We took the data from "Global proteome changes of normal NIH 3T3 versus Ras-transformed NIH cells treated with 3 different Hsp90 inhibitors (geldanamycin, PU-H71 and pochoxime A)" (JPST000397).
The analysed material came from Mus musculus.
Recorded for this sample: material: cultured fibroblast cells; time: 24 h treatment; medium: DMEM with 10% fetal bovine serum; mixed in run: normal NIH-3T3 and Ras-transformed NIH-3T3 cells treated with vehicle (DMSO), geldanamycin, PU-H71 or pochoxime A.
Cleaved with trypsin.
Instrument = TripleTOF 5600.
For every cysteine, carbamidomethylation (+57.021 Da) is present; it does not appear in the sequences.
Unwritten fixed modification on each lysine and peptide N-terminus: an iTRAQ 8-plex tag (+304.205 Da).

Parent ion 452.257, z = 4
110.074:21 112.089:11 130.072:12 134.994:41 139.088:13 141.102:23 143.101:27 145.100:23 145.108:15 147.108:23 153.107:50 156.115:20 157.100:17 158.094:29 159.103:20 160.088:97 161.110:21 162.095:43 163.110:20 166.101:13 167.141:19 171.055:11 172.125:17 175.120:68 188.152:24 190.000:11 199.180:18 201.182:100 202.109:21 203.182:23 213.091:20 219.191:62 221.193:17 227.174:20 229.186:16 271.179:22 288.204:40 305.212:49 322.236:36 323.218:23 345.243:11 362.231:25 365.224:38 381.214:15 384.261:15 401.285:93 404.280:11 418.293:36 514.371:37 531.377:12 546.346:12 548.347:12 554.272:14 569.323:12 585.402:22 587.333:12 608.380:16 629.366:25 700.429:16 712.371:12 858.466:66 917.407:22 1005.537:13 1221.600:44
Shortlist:
  GQRPDFTDAIILR (very high, 99%)
PTMs: only the fixed ones; Theoretical neutral mass: 1805.0102 Da; Bond coverage: 9 of 12; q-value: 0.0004; Source protein: Developmentally-regulated GTP-binding protein 2 (Drg2, Q9QXB9); Species: Mus musculus; Measured neutral mass: 1804.999 Da
Peaks accounted for: 158.094 y1-NH3, 175.120 y1, 271.179 y2-NH3, 288.204 y2, 305.212 whole tag, 362.231 b1, 384.261 y3-NH3, 401.285 y3, 514.371 y4, 585.402 y5, 629.366 b3-NH3, 700.429 y6, 858.466 b5, 1005.537 b6, 1221.600 b8